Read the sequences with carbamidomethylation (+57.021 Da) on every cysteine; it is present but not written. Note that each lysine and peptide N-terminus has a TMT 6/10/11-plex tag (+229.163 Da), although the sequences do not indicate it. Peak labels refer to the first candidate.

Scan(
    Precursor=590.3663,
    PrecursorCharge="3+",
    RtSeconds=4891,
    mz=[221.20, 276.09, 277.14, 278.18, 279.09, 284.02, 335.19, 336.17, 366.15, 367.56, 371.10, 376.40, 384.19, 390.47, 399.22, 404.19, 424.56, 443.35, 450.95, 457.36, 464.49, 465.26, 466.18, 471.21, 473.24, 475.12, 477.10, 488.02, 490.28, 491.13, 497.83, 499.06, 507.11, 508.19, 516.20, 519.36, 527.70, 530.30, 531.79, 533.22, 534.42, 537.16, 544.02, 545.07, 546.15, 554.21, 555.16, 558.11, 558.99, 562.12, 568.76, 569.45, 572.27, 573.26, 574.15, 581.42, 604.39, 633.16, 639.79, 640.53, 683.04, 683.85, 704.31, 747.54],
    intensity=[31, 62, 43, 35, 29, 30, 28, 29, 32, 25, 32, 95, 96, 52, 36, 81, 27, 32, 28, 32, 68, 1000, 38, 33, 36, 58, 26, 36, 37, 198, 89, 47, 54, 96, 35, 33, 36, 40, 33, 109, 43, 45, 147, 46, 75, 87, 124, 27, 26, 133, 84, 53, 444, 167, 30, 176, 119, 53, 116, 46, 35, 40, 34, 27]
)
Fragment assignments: {"276.09": "y2", "404.19": "y3", "491.13": "y4", "562.12": "y5", "633.16": "y6", "704.31": "y7", "497.83": "b8²⁺", "533.22": "b9²⁺", "568.76": "b10²⁺", "604.39": "b11²⁺", "639.79": "b12²⁺", "544.02": "y12²⁺ or y5-H2O"}
Peptide candidates:
#1 LLLLLGAAAAAASQTR (90%)
Modified residues: only the fixed ones | Error: -0.2 ppm | Share of listed intensity explained: 24% | Cleavages seen: 7 of 15 | Protein match: G-rich sequence factor 1 (GRSF1, Q12849) | Position in protein: 49-64 | Protein's organism: Homo sapiens | Observed mass: 1768.077 Da | Order not fixed by the main ion series: L1-A8, T15-R16

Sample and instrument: The sample is from Homo sapiens. Experimental condition: material: cells (streptavidin-enriched proximity-labeled proteins); genotype: doxycycline-inducible AT1R-APEX overexpression; extract: biotin-streptavidin enrichment; method: TMT multiplexed labeling, Orbitrap. The digesting enzyme was trypsin. The method of fragmentation was CID. Low-resolution MS/MS; allow 0.5 m/z on fragment masses.